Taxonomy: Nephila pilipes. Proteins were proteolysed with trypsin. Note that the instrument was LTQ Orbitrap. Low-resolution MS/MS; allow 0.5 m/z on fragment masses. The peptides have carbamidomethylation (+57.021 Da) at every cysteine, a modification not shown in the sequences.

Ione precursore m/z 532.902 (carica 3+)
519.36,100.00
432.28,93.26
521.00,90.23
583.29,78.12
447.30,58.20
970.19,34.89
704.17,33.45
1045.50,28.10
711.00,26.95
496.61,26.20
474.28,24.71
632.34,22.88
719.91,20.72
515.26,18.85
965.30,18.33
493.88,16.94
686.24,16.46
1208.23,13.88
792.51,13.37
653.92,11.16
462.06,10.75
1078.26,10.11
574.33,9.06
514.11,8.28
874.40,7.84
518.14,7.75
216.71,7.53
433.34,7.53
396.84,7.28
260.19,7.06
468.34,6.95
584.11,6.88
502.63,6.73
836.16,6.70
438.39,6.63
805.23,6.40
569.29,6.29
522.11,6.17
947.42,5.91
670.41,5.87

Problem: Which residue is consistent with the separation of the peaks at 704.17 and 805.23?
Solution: They sit 101.06 apart, and that matches threonine (T) (residue mass 101.05).

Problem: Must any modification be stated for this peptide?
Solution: No, there is none to report.

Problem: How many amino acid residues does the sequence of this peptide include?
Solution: Residues: 14.

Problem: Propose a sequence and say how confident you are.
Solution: SANTCAVTCLSPCR
Posterior probability: 99%

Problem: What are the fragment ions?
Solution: 216.71 = y3²⁺, 260.19 = y4²⁺, 396.84 = y6²⁺, 432.28 = y3, 433.34 = y3 iso1, 438.39 = y7-H2O²⁺, 447.30 = y7²⁺, 474.28 = b9-H2O²⁺, 496.61 = y8²⁺, 519.36 = y4, 574.33 = b11-H2O²⁺, 583.29 = b11²⁺, 632.34 = y5, 653.92 = y11-H2O²⁺, 686.24 = b7-H2O, 704.17 = b7, 711.00 = y12-H2O²⁺, 719.91 = y12²⁺, 792.51 = y6, 805.23 = b8, 947.42 = b9-H2O, 965.30 = b9, 1045.50 = y9-H2O, 1078.26 = b10